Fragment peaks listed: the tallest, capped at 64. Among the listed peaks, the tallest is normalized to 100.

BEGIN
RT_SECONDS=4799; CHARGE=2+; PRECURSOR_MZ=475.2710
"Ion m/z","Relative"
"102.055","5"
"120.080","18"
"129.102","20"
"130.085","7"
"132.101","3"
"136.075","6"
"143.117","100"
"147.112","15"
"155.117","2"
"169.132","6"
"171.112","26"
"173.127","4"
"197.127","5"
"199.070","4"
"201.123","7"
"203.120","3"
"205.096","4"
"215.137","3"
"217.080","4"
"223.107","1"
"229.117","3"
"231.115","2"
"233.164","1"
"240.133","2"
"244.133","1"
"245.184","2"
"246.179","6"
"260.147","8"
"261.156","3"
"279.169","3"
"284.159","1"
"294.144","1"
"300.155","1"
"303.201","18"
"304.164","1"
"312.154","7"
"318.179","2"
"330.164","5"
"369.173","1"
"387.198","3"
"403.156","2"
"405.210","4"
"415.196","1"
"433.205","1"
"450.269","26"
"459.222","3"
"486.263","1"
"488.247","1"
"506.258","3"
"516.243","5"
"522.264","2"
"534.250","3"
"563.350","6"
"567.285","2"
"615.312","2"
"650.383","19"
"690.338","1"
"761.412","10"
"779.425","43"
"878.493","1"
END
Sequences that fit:
1. AVESIFGVK | firm
Mods: none
Elemental formula: C44H72N10O13
Calculated mass: 948.5280 Da
Mass error: -0.6 ppm
Share of listed intensity explained: 82%
Measured neutral mass: 948.527 Da
Specificity: one end was not made by the enzyme
Residues the ladder does not order: none
Peak assignments: 143.117 a2 | 779.425 y7 | 171.112 b2 | 450.269 y4 | 129.102 y1-H2O | 650.383 y6 | 303.201 y3 | 120.080 immonium F | 147.112 y1 | 761.412 y7-H2O | 201.123 internal-SI | 130.085 y1-NH3 | 312.154 internal-ESI-H2O | 563.350 y5 | 246.179 y2 | 330.164 internal-ESI | 102.055 immonium E | 405.210 internal-SIFG | 217.080 internal-ES | 205.096 internal-FG | 199.070 internal-ES-H2O | 173.127 internal-SI-CO | 229.117 internal-VE | 261.156 internal-IF | 318.179 internal-IFG | 304.164 internal-FGV | 300.155 b3 | 878.493 y8 | 233.164 internal-IF-CO | 369.173 b4-H2O

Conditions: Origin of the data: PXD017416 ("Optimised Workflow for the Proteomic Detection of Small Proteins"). Biological source: Bacillus subtilis subsp. subtilis str. 168. Sample conditions: strain: 168 trp+; material: cells (intracellular proteins); extract: Lys-C digest; method: Q Exactive, HCD. Fragmentation was done with HCD.